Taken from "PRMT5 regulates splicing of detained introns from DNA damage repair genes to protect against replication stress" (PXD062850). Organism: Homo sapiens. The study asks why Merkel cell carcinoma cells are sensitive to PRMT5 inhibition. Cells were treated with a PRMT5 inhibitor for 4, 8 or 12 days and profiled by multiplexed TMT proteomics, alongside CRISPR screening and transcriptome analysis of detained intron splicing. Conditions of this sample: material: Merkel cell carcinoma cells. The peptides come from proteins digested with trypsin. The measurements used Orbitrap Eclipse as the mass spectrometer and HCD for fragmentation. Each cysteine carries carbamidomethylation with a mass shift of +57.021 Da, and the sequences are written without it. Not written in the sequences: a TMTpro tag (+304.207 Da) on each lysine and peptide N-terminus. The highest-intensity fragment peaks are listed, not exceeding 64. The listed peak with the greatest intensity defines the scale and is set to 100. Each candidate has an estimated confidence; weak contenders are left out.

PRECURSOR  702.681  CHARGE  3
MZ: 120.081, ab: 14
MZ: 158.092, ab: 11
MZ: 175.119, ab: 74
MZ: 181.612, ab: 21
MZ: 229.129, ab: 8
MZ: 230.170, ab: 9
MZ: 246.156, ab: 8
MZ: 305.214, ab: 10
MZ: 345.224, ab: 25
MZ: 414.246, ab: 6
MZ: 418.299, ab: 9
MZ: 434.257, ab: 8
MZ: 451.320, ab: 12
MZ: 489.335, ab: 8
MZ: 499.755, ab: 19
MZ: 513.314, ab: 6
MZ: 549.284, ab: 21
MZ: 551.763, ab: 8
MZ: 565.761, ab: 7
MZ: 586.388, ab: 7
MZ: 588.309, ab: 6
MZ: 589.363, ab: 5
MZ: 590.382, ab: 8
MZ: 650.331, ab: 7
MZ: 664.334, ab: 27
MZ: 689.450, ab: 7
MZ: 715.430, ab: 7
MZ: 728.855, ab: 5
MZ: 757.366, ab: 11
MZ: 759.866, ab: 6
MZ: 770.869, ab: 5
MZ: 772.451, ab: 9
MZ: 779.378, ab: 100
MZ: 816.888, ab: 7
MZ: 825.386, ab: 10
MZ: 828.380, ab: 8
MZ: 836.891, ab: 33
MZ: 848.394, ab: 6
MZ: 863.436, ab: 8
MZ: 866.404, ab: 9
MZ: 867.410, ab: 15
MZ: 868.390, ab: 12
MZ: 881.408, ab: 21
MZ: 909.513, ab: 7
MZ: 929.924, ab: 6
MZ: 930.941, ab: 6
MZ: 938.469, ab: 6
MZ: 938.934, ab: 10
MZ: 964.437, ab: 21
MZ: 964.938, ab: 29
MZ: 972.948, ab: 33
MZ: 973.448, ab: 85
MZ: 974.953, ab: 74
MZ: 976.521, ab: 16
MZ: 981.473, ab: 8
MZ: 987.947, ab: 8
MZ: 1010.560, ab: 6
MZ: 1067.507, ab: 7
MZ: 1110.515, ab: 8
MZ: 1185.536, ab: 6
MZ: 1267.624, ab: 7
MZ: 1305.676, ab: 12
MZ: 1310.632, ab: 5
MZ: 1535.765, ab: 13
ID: EDTESLEIFQNEVAR and a sodium ion in place of a proton (+21.982 Da), position not fixed by the fragments
Assignment confidence: probable
Precursor neutral mass: 2105.021 Da
Assignments:
175.119: y1
246.156: y2
345.224: y3
588.309: y5
863.436: y7
976.521: y8
664.334: y11²⁺
728.855: y12²⁺
836.891: y14²⁺
434.257: b1
549.284: b2
650.331: b3
779.378: b4
866.404: b5
158.092: y1-NH3
229.129: y2-NH3
1110.515: y9-NH3
1310.632: y11-NH3
770.869: y13-NH3²⁺
828.380: y14-NH3²⁺
848.394: b5-H2O
120.081: imm F
305.214: tag ion